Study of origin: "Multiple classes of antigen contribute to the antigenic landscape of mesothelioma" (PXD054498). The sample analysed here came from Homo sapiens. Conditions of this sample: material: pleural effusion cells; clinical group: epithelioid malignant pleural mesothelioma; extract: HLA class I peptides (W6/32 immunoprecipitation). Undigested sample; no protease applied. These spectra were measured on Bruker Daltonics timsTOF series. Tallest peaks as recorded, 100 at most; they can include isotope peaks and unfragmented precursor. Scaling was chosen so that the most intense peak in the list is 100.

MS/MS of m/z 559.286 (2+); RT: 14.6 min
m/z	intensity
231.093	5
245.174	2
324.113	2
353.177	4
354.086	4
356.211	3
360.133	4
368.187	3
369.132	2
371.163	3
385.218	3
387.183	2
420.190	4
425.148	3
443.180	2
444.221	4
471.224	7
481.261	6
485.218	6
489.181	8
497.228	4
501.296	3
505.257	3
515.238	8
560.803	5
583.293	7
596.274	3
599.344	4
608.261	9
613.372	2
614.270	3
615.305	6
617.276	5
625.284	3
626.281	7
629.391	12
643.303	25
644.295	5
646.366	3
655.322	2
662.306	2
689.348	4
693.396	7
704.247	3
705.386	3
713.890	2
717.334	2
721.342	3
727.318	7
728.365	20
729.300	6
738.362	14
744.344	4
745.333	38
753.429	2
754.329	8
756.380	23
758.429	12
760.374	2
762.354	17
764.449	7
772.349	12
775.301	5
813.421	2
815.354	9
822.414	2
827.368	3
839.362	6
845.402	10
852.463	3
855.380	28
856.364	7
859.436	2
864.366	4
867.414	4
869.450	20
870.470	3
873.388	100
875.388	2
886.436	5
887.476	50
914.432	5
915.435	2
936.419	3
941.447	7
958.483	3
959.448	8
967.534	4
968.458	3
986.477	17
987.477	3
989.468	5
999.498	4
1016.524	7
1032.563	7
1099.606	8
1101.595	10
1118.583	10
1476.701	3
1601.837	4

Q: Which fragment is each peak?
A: 501.296 -> y4, 629.391 -> y5 +K, 758.429 -> y6 +E, 887.476 -> y7 +E, 1016.524 -> y8 +E, 231.093 -> b2 +TE, 360.133 -> b3 +E, 489.181 -> b4 +E, 617.276 -> b5 +K, 745.333 -> b6 +Q, 873.388 -> b7 +Q, 986.477 -> b8 +I, 356.211 -> y3-NH3, 869.450 -> y7-H2O, 870.470 -> y7-NH3, 999.498 -> y8-NH3, 727.318 -> b6-H2O, 855.380 -> b7-H2O, 856.364 -> b7-NH3, 968.458 -> b8-H2O, 485.218 -> b8-NH3^2, 717.334 -> a6, 845.402 -> a7, 958.483 -> a8, 385.218 -> int. KQQ, 387.183 -> int. EEK, 515.238 -> int. EEKQ, 987.477 -> b8+i

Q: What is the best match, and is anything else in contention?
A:
* TEEEKQQIL (0.99)